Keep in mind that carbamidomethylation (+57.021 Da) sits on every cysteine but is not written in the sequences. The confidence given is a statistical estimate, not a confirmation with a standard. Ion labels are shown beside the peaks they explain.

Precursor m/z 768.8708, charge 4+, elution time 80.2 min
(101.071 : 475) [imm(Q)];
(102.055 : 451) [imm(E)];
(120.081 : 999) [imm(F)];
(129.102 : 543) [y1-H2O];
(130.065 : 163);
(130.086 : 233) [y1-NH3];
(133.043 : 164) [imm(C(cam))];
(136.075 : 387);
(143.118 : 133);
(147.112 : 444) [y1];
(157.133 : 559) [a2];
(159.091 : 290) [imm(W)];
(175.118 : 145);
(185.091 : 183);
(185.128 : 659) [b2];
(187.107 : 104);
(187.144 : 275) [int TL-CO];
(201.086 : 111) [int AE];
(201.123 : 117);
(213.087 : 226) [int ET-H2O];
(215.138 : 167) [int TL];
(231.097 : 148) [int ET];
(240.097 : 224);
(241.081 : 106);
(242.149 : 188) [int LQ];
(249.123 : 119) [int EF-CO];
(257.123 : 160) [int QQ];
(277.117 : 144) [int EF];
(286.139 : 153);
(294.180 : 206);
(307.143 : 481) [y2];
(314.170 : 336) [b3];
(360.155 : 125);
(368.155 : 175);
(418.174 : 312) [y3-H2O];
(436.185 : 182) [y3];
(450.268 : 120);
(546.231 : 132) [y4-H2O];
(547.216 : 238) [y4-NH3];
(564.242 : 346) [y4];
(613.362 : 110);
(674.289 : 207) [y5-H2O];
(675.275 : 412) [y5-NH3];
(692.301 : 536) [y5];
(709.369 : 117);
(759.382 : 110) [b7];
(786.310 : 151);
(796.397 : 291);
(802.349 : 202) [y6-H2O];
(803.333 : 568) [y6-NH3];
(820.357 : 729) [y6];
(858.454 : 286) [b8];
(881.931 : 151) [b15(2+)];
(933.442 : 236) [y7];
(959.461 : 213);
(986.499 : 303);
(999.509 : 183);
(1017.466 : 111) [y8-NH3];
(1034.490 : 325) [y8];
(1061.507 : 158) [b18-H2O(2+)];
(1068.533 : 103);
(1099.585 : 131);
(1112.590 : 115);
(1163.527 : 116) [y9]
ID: LAETTDKVKQGFWEEFETLQQQECK, 0.99
Modifications: only the fixed ones | Molecular formula: C135H206N34O46S | Precursor mass error: -0.2 ppm | Cleavages seen: 14 of 24 | Protein: Tyrosine-protein phosphatase non-receptor type 11 (PTPN11, Q06124) | Position in protein: 236-260 | Observed mass: 3071.454 Da

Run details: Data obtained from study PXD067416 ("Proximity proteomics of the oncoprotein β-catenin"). The material is from Homo sapiens. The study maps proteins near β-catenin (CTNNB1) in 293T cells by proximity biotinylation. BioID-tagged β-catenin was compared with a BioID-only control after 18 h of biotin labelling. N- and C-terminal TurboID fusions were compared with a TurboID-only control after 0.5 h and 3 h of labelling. Experimental condition: strain: HEK293T; material: cells, streptavidin pull-down of biotinylated proteins; treatment: biotin; dose: 500 µM biotin; time: 3 h biotin labelling; medium: DMEM with 10% fetal bovine serum. Cleavage enzyme: trypsin. Precursors were fragmented using HCD; instrument: LTQ Orbitrap Velos.